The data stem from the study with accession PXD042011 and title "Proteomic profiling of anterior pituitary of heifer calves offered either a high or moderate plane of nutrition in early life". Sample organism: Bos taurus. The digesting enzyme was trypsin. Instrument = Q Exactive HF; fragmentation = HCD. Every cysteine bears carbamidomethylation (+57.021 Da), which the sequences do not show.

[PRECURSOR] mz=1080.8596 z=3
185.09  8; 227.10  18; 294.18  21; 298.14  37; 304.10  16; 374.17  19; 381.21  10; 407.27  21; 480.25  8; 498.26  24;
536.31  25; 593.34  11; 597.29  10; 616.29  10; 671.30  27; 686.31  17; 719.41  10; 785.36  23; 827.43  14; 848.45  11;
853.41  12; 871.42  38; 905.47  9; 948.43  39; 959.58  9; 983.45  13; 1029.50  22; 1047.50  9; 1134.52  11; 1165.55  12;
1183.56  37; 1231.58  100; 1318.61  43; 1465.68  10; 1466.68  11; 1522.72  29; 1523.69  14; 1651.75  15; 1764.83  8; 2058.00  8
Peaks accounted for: 1231.58 = y11, 1318.61 = y12, 948.43 = y8, 871.42 = b8, 298.14 = internal-PEA, 1183.56 = b11, 1522.72 = y14, 671.30 = internal-PEAPFE, 536.31 = internal-PPVIE, 498.26 = b5, 785.36 = y7, 1029.50 = y19^2+, 407.27 = internal-PPVI, 294.18 = y2, 374.17 = internal-PFE, 227.10 = internal-PE, 686.31 = internal-PFEPSQ, 1651.75 = y15, 853.41 = b8-H2O, 1165.55 = b11-H2O, 1134.52 = y10, 1466.68 = y13 M+1, 1465.68 = y13, 597.29 = y5, 381.21 = y3, 616.29 = y11^2+, 1047.50 = y9, 2058.00 = y19, 185.09 = internal-PS, 1764.83 = y16, 480.25 = b5-H2O
ID: VTPEAPFEPSQPPVIEGFSPSVYSTSESFK (0.99)
Chemical formula: C149H218N32O49
Monoisotopic mass: 3239.5550 Da
Mass error: +0.6 ppm
Share of listed intensity explained: 86%
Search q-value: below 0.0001
Protein: HIG1 domain family, member 2A (HIGD2A, Q05AT5)